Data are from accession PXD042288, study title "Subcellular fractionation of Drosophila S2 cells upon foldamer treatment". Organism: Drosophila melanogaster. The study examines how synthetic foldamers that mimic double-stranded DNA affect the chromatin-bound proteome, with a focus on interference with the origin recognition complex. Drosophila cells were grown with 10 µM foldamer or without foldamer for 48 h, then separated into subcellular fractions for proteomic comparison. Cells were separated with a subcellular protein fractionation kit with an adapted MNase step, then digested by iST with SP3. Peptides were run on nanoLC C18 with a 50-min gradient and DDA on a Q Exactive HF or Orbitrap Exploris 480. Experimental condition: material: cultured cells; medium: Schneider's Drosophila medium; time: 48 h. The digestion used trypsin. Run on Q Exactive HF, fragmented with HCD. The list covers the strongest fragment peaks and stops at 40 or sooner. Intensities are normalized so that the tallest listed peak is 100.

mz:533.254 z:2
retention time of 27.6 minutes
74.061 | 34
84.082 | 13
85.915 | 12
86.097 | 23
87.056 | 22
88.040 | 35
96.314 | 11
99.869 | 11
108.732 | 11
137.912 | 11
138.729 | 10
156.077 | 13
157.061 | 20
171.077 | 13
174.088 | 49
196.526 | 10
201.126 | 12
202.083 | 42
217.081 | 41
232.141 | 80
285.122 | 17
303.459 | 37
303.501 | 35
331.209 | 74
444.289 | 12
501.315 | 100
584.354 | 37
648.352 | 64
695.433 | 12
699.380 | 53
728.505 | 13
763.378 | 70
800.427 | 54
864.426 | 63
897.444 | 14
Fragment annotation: 232.141: y2+ | 331.209: y3+ | 444.289: y4+ | 501.315: y5+ | 648.352: y6+ | 763.378: y7+ | 864.426: y8+ | 202.083: b2+ | 584.354: y6-CH4SO+ | 699.380: y7-CH4SO+ | 800.427: y8-CH4SO+ | 285.122: b3-H2O+ | 87.056: a1+ | 174.088: a2+ | 217.081: TD internal | 74.061: imm(T) | 86.097: imm(L/I) | 88.040: imm(D)
Suggested sequence: NSTDM(ox)GLVGR (very strong, 99%)
Intensity explained: 77%
Cleavages seen: 7 of 9
Protein match: LD21067p (PAPLA1, Q9VLS7)
Organism: Drosophila melanogaster
Precursor neutral mass: 1064.493 Da